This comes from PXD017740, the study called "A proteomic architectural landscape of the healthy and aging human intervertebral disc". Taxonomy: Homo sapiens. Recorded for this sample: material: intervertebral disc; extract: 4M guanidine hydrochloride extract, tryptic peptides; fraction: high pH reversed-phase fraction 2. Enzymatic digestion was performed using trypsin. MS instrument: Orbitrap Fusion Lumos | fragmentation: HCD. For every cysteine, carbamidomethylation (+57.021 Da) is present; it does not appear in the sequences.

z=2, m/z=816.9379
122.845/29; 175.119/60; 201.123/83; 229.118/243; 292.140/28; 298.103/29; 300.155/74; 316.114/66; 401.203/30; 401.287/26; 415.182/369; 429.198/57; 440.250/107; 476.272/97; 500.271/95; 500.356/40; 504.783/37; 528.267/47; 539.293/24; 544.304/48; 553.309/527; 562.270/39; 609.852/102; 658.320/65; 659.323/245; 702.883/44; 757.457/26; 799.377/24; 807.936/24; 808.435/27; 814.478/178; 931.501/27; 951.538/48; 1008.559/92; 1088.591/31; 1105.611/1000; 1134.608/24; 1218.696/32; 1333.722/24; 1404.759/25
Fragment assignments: 175.119: y1 +R; 401.287: y3 +LI; 500.356: y4 +V; 757.457: y6 +QE; 814.478: y7 +G; 951.538: y8 +H; 476.272: y8^2; 1008.559: y9 +G; 504.783: y9^2; 1105.611: y10 +P; 553.309: y10^2; 1218.696: y11 +I; 609.852: y11^2; 1333.722: y12 +D; 1404.759: y13 +A; 702.883: y13^2; 229.118: b2 +VE; 300.155: b3 +A; 415.182: b4 +D; 528.267: b5 +I; 1088.591: y10-NH3; 544.304: y10-H2O^2; 201.123: a2; 500.271: a5; 807.936: precursor-H2O^2; 292.140: int. PGH; 298.103: int. EAD-H2O; 316.114: int. EAD; 429.198: int. EADI; 808.435: precursor-H2O^2 13C
Peptide: VEADIPGHGQEVLIR, probability 0.99
Modified residues: none
Molecular formula: C71H117N21O23
Precursor mass error: -1.1 ppm
Intensity explained: 85%
Backbone bonds with an ion: 11 of 14
Protein: Myoglobin (MB, P02144)
Residues: 18-32
Protein's organism: Homo sapiens
Observed mass: 1631.861 Da
Residues whose order the peaks leave open: V1-E2, Q10-E11